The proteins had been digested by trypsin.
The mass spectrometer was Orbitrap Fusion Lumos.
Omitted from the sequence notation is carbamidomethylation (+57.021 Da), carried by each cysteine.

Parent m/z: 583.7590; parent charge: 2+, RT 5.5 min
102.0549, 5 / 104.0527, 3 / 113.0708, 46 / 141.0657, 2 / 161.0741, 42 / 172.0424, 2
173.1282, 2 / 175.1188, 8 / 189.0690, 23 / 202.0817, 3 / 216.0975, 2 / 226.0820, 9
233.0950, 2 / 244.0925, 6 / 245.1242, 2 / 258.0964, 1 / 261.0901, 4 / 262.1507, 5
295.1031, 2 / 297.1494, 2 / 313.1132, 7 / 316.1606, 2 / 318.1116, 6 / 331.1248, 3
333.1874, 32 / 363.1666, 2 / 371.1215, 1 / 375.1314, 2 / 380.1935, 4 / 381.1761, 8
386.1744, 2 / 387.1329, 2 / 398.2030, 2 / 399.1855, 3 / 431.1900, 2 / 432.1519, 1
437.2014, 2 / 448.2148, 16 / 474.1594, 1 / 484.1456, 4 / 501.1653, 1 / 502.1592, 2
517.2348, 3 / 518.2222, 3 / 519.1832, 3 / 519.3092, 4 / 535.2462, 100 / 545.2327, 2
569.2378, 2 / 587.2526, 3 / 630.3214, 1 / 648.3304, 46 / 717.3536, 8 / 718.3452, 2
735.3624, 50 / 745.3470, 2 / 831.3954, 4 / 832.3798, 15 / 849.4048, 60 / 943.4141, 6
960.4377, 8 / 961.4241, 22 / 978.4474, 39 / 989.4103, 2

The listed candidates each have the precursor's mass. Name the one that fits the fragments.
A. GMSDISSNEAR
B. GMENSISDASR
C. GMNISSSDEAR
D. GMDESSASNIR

Final answer: B, GMENSISDASR. The number of matched b and y ions is 3 for A, 13 for B, 3 for C and 3 for D.

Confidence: 0.99
Ion assignments:
102.0549,immonium E
104.0527,immonium M
161.0741,a2
175.1188,y1
189.0690,b2
202.0817,int. NS
216.0975,int. EN-28
226.0820,int. EN-18
233.0950,int. ME-28
244.0925,int. EN
245.1242,y2-17
261.0901,int. ME
262.1507,y2
313.1132,int. ENS-18
316.1606,y3-17
318.1116,b3
331.1248,int. ENS
333.1874,y3
375.1314,int. MEN
431.1900,y4-17
432.1519,b4
448.2148,y4
502.1592,b5-17
517.2348,y5-18
518.2222,y5-17
519.1832,b5
535.2462,y5
630.3214,y6-18
648.3304,y6
717.3536,y7-18
735.3624,y7
831.3954,y8-18
832.3798,y8-17
849.4048,y8
960.4377,y9-18
961.4241,y9-17
978.4474,y9